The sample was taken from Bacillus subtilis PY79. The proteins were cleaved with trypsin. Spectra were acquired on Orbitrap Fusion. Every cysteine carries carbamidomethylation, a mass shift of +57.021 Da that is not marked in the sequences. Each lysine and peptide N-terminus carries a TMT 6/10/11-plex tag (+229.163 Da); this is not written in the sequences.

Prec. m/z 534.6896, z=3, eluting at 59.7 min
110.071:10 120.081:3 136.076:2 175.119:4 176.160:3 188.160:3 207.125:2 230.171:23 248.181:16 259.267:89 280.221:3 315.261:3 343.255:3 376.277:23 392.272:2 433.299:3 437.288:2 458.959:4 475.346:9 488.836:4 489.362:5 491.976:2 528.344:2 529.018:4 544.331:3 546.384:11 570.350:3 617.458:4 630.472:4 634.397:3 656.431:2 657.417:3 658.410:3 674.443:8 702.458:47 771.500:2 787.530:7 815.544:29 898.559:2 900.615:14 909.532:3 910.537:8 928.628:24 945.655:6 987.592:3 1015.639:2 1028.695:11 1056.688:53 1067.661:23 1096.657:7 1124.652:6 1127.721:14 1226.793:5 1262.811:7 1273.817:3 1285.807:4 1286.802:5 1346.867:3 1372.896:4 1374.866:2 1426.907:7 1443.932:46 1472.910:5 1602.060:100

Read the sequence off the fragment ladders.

Precursor m/z = 534.6896, charge = 3+, neutral mass = 1601.047 Da.

y ladder, starting at 19.018 for water plus a proton, read from the C-terminus:
y1 376.277: +357.259 = K(+229.16)
y2 475.346: +99.069 = V
y3 546.384: +71.038 = A
y4 674.443: +128.059 = Q
y5 787.530: +113.087 = L/I
y6 900.615: +113.085 = L/I
y7 1015.639: +115.024 = D
Beyond the last y ion, up to the whole peptide (MH+): 586.42 = K(+229.16) with the terminal +229.16

In the b series, reading runs from the N-terminus and begins at a proton (1.007):
b2 702.458: +701.451 = perhaps D + K(+229.16), after taking off the terminal +229.16 (order unknown)
b3 815.544: +113.086 = L/I
b4 928.628: +113.084 = L/I
b5 1056.688: +128.060 = Q
b6 1127.721: +71.033 = A
b7 1226.793: +99.072 = V
(MH+ - H2O) less the final b ion: 357.25 = K(+229.16)

Record: peptide KDLLQAVK, matched; mass 1601.048 Da, calculated. The ladders do not distinguish L from I.

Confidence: 0.99
Matched peaks: y1 = 376.277; y2 = 475.346; y3 = 546.384; y4 = 674.443; y5 = 787.530; y6 = 900.615; y7 = 1015.639; b2 = 702.458; b3 = 815.544; b4 = 928.628; b5 = 1056.688; b6 = 1127.721; b7 = 1226.793; y4-18 = 656.431; y4-17 = 657.417; a5 = 1028.695; prec-17^3 = 529.018; prec = 1602.060; whole tag = 230.171